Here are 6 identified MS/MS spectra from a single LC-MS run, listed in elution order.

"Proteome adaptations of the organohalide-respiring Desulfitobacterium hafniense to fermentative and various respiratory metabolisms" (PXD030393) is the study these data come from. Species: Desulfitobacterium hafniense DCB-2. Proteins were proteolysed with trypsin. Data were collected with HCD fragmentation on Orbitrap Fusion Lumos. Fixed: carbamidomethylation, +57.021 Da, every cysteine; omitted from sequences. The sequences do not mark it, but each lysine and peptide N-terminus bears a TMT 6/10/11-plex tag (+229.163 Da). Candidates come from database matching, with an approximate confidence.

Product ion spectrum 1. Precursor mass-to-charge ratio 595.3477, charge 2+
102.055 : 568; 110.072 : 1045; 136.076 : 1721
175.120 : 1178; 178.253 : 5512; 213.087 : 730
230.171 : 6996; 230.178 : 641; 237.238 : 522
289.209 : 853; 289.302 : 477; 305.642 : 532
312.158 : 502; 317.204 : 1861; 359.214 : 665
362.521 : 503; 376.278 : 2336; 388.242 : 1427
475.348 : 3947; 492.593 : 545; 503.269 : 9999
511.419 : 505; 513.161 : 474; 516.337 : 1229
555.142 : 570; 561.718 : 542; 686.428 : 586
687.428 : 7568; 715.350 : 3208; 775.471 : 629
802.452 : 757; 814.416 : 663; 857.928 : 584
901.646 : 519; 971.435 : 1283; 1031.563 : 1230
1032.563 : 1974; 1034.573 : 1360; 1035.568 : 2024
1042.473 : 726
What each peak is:
376.278: y1+
475.348: y2+
687.428: y4+
802.452: y5+
317.204: b1+
388.242: b2+
503.269: b3+
715.350: b5+
814.416: b6+
289.209: a1+
213.087: internal-DP
312.158: internal-PDV
230.171: whole tag
First choice: SADPDVK (95%)
Share of listed intensity explained: 59% | Protein: DUF1330 domain-containing protein (Dhaf_0517, B8FUT8) | Residues: 85-91

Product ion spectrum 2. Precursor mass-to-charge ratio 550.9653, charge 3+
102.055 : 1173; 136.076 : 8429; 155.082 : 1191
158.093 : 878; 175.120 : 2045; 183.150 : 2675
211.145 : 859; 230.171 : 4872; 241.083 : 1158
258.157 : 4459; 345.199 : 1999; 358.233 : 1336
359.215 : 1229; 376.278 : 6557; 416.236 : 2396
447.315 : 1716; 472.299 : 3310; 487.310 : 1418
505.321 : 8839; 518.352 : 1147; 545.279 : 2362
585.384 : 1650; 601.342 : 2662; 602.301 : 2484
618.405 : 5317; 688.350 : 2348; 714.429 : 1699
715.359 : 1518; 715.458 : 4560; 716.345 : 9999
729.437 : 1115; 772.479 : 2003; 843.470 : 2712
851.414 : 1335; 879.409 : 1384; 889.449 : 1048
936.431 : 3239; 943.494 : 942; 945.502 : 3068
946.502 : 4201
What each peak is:
376.278: y1+
505.321: y2+
618.405: y3+
715.458: y4+
358.233: y4++
772.479: y5+
345.199: b1+
416.236: b2+
545.279: b3+
602.301: b4+
716.345: b5+
879.409: b6+
936.431: b7+
487.310: y2-H2O+
688.350: a5+
851.414: a6+
155.082: internal-GP
183.150: internal-PL-CO
211.145: internal-PL
102.055: imm E
136.076: imm Y
230.171: whole tag
First choice: DAQ[+0.9840]GNYGPLEK (99%)
Share of listed intensity explained: 68% | Protein: Hydrogen:quinone oxidoreductase (Dhaf_2742, B8FWF6) | Residues: 461-471

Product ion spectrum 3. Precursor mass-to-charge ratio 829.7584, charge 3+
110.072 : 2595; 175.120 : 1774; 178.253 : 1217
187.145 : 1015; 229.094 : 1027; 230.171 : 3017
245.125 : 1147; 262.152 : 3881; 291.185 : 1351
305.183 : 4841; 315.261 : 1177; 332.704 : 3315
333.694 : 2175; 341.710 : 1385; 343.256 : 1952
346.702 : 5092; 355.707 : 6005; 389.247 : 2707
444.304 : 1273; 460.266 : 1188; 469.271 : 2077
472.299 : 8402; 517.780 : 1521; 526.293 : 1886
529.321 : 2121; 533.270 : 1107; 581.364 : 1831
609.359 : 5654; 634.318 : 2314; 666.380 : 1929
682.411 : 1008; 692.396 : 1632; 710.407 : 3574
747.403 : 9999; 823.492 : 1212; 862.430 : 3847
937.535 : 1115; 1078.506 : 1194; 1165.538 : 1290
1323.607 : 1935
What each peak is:
175.120: y1+
262.152: y2+
533.270: y5+
634.318: y6+
747.403: y7+
862.430: y8+
1078.506: y10+
1165.538: y11+
1323.607: y13+
343.256: b1+
472.299: b2+
609.359: b3+
305.183: b3++
710.407: b4+
355.707: b4++
823.492: b5+
937.535: b6+
469.271: b6++
526.293: b7++
245.125: y2-NH3+
692.396: b4-H2O+
346.702: b4-H2O++
460.266: b6-H2O++
517.780: b7-NH3++
315.261: a1+
444.304: a2+
581.364: a3+
682.411: a4+
229.094: internal-NN
110.072: imm H
230.171: whole tag
First choice: LEHTINNLGTSSEN[+0.9840]LTAAESR (99%)
Share of listed intensity explained: 83% | Protein: Flagellin (Dhaf_4189, B8FTV4) | Residues: 323-343

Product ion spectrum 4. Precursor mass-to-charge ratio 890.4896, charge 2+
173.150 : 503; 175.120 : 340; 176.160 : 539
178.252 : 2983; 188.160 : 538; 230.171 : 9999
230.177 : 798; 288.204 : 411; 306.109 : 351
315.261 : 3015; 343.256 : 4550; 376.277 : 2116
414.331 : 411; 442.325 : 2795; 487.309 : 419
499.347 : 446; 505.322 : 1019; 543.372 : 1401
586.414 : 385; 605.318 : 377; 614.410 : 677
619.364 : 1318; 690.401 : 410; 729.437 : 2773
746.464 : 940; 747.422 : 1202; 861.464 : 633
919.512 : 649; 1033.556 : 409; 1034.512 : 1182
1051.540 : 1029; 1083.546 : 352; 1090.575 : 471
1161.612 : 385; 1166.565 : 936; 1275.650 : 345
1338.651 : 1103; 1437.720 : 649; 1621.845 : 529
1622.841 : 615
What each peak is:
376.277: y1+
505.322: y2+
619.364: y3+
690.401: y4+
747.422: y5+
861.464: y6+
1051.540: y7+
1166.565: y8+
1338.651: y10+
1437.720: y11+
343.256: b1+
442.325: b2+
543.372: b3+
614.410: b4+
729.437: b5+
919.512: b6+
1033.556: b7+
1090.575: b8+
1161.612: b9+
1275.650: b10+
487.309: y2-H2O+
1034.512: y7-NH3+
315.261: a1+
414.331: a2+
586.414: a4+
306.109: internal-DW[+3.9949]
230.171: whole tag
First choice: IVTADW[+3.9949]NGANEK (90%)
Share of listed intensity explained: 81% | Protein: Major membrane immunogen, membrane-anchored lipoprotein (Dhaf_1503, B8FP30) | Residues: 72-83

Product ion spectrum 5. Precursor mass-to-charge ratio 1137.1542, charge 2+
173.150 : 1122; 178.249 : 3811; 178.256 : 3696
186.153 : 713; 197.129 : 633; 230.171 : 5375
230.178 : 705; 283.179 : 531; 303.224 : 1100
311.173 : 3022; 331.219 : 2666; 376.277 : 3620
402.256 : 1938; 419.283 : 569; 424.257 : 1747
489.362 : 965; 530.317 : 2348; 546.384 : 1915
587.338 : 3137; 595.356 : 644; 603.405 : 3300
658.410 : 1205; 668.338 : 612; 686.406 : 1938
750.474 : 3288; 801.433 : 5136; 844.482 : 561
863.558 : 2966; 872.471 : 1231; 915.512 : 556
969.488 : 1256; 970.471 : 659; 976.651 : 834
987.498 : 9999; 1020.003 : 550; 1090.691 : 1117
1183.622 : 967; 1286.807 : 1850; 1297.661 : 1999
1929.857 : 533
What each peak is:
376.277: y1+
489.362: y2+
546.384: y3+
603.405: y4+
750.474: y5+
863.558: y6+
976.651: y7+
1090.691: y8+
1286.807: y10+
331.219: b1+
402.256: b2+
530.317: b3+
587.338: b4+
686.406: b5+
801.433: b6+
872.471: b7+
987.498: b8+
1183.622: b10+
1297.661: b11+
969.488: b8-H2O+
970.471: b8-NH3+
303.224: a1+
658.410: a5+
844.482: a7+
197.129: internal-PV
311.173: internal-PVN
424.257: internal-PVNI
230.171: whole tag
First choice: TAQGVDADPVNIIFGGLK (99%)
Share of listed intensity explained: 83% | Protein: Carbon monoxide dehydrogenase (Dhaf_2798, B8FXA3) | Residues: 218-235

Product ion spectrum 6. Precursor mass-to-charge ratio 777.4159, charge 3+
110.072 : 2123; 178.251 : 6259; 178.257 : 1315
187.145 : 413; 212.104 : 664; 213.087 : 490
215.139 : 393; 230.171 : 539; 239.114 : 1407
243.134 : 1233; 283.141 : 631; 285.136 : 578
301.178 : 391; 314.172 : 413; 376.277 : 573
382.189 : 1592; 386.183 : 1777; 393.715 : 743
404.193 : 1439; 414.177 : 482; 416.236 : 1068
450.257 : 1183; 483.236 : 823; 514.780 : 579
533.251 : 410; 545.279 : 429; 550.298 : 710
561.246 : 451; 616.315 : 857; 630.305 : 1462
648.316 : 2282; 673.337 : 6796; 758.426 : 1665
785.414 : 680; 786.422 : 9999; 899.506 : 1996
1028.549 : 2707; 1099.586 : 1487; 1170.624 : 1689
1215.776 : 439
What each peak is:
404.193: y3+
648.316: y5+
416.236: b2+
545.279: b3+
616.315: b4+
673.337: b5+
786.422: b6+
899.506: b7+
1028.549: b8+
1099.586: b9+
1170.624: b10+
386.183: y3-H2O+
533.251: y4-H2O+
630.305: y5-H2O+
758.426: a6+
187.145: internal-TL-CO
215.139: internal-TL
239.114: internal-HT
243.134: internal-IE
285.136: internal-FH
314.172: internal-IEA
382.189: internal-PFH
483.236: internal-PFHT
110.072: imm H
230.171: whole tag
First choice: ADEAGIIEAAQTLGIPFHTF (99%)
Share of listed intensity explained: 75% | Protein: Cobalamin (Vitamin B12) biosynthesis CbiG protein (Dhaf_1299, B8G237) | Residues: 296-315